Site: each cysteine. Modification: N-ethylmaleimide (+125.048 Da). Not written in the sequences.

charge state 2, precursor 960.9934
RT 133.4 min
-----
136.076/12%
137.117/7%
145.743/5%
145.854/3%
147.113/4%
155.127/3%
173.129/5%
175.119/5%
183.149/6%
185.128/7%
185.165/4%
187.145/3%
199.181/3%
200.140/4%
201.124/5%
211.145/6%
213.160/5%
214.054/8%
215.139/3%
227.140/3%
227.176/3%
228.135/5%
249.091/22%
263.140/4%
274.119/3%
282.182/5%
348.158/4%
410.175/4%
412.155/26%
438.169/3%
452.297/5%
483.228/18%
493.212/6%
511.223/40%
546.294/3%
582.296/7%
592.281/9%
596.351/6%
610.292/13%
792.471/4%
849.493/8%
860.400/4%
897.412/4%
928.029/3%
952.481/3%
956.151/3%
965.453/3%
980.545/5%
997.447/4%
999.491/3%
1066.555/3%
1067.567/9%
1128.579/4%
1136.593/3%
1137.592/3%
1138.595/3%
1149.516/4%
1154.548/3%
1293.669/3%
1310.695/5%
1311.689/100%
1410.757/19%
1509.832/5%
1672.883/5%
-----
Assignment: TM(ox)YVVPFSMGPVGSPLSK(+8)
How sure: very high
PTMs: oxidation on M2 and a heavy SILAC label on K18
Molecular formula: C81[13C]6H137N17[15N]2O25S2
Matched intensity: 74%
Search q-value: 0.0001
From protein: Phosphoenolpyruvate carboxykinase [GTP] (Pepck1, P20007)
Order taken from the database: T1-M2, P6-F7, S8-M9, P11-V12, G13-S14, P15-S17
Fragment matches:
155.127: y1
452.297: y4
596.351: y6
792.471: y8
849.493: y9
1067.567: y11
1311.689: y13
1410.757: y14
1509.832: y15
1672.883: y16
249.091: b2
412.155: b3
511.223: b4
610.292: b5
137.117: y1-H2O
1293.669: y13-H2O
348.158: b3-CH4SO
493.212: b4-H2O
546.294: b5-CH4SO
592.281: b5-H2O
483.228: a4
582.296: a5
952.481: parent-NH3++
173.129: internal LS-CO
183.149: internal PL-CO
201.124: internal LS
211.145: internal PL
263.140: internal YV
410.175: internal M(ox)YV
136.076: immonium Y

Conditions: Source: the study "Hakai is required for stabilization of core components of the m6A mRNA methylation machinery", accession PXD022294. Organism of origin: Drosophila melanogaster. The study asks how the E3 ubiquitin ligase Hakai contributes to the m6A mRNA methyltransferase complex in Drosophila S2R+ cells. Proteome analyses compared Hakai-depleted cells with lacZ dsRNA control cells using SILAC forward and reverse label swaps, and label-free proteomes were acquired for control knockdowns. The sample: strain: S2R+; material: cells; silac mix: Hakai knockdown (heavy) vs lacZ control knockdown (light), forward. Digestion protease: trypsin. Acquisition details: instrument Q Exactive Plus, fragmentation HCD.